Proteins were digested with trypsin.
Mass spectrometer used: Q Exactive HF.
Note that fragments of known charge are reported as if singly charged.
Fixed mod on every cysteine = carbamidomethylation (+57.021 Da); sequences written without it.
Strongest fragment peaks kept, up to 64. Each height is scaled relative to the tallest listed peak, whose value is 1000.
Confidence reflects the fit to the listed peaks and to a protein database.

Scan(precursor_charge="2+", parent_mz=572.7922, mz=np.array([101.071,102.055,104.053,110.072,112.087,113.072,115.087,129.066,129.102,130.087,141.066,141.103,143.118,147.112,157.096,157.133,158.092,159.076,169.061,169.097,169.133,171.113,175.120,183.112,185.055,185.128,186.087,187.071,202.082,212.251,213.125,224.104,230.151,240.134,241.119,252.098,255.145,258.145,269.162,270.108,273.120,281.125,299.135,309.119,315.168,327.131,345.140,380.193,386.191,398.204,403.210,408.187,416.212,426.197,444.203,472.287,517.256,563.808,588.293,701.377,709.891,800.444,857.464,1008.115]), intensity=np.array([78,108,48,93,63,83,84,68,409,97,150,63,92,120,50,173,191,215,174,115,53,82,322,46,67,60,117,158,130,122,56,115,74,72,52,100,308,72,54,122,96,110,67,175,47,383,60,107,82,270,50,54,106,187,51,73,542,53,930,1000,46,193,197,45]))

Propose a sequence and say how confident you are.
EGTGVIAGGPMR
Confidence in the match: confident, 99%

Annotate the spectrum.
internal AG-CO = 101.071 | a_1 = 102.055 | imm. M = 104.053 | imm. R-NH3 = 112.087 | internal AG = 129.066 | internal GV-CO = 129.102 | internal GV = 157.096 | internal IA-CO = 157.133 | y_1-NH3 = 158.092 | a_2 = 159.076 | b_2-H2O = 169.061 | y_1 = 175.120 | internal IA = 185.128 | internal AGG = 186.087 | b_2 = 187.071 | internal TGV-H2O = 240.134 | internal TGV = 258.145 | b_3-H2O = 270.108 | internal GTGV = 315.168 | b_4-H2O = 327.131 | b_4 = 345.140 | y_3-NH3 = 386.191 | y_3 = 403.210 | a_5 = 416.212 | b_5-H2O = 426.197 | b_5 = 444.203 | y_5 = 517.256 | y_6 = 588.293 | y_7 = 701.377 | y_8 = 800.444 | y_9 = 857.464

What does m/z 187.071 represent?
m/z 187.071 is due to b_2, that is, the first 2 residues (EG), charge 1+.

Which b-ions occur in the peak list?
b2, b4 and b5.

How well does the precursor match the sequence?
Expected m/z 572.7926; deviation -0.7 ppm.

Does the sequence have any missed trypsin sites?
No missed cleavages.